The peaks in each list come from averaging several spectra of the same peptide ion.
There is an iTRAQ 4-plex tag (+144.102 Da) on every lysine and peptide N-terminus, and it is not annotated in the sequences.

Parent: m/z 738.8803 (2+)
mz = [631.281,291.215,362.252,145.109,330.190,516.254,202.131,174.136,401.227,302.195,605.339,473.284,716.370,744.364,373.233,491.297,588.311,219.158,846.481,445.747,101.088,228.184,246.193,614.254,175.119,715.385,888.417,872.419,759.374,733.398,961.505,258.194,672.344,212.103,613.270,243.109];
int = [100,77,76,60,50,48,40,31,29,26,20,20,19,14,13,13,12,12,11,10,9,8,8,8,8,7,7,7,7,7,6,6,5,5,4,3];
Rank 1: GQADDIQNEAK, 99%
PTMs: only the fixed ones
Share of listed intensity explained: 89%
Protein: ATP-dependent Clp protease proteolytic subunit-related protein 2, chloroplastic (CLPR2, Q9XJ36)
Organism: Arabidopsis thaliana
Residues the ladder does not order: none
Matched peaks: 631.281 = b5, 291.215 = y1, 362.252 = y2, 145.109 = tag ion, 330.190 = b2, 516.254 = b4, 202.131 = b1, 174.136 = a1, 401.227 = b3, 302.195 = a2, 605.339 = y4, 473.284 = y3-H2O, 716.370 = y5-NH3, 744.364 = b6, 373.233 = a3, 491.297 = y3, 588.311 = y4-NH3, 846.481 = y6, 614.254 = b5-NH3, 715.385 = y5-H2O, 872.419 = b7, 733.398 = y5, 961.505 = y7, 613.270 = b5-H2O, 243.109 = QN internal

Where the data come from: Organism: Arabidopsis thaliana. Ions fragmented via HCD.